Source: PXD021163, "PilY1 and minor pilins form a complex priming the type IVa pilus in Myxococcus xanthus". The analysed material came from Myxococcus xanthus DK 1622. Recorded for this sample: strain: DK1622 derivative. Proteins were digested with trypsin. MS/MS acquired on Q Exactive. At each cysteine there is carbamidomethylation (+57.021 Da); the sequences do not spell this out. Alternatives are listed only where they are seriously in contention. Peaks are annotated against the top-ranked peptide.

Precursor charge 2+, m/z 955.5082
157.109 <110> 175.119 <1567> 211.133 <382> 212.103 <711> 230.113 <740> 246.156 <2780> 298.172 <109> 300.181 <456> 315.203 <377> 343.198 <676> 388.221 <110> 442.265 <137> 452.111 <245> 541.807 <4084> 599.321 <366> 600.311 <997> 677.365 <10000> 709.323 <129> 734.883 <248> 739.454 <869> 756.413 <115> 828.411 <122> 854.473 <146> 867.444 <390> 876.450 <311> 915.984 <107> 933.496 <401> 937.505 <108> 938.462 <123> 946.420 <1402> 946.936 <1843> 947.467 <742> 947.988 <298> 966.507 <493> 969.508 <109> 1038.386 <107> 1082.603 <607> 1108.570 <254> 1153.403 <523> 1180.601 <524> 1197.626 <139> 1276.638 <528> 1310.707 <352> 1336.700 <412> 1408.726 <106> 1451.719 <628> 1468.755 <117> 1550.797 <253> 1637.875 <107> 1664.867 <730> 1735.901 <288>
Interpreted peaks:
  157.11 y1-H2O
  175.12 y1
  212.10 b3-H2O
  230.11 b3
  246.16 y2
  315.20 a4
  343.20 b4
  442.27 b5
  541.81 y9^2
  599.32 y10^2
  600.31 y5
  677.37 y12^2
  734.88 y13^2
  756.41 y6
  828.41 b9
  867.44 y7-NH3
  966.51 y8-NH3
  1082.60 y9
  1180.60 y10-NH3
  1197.63 y10
  1310.71 b13
  1336.70 y12-NH3
  1451.72 y13-NH3
  1468.76 y13
  1550.80 y14-NH3
  1664.87 b16
  1735.90 b17
Peptide matches:
* GTALVDGVDVVQRPQEAR, probability 99%
Modifications: none | Molecular formula: C80H136N26O28 | Precursor error: +0.1 ppm | Share of listed intensity explained: 75% | Backbone bonds with an ion: 10 of 17 | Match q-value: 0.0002 | Source protein: Sodium ABC tranporter ATP-binding protein NatA (natA, Q1CXC9) | Residues: 57-74 | Taxon: Myxococcus xanthus | Precursor neutral mass: 1909.002 Da | Order taken from the database: G1-A3, G7-V8, V10-Q12, P14-E16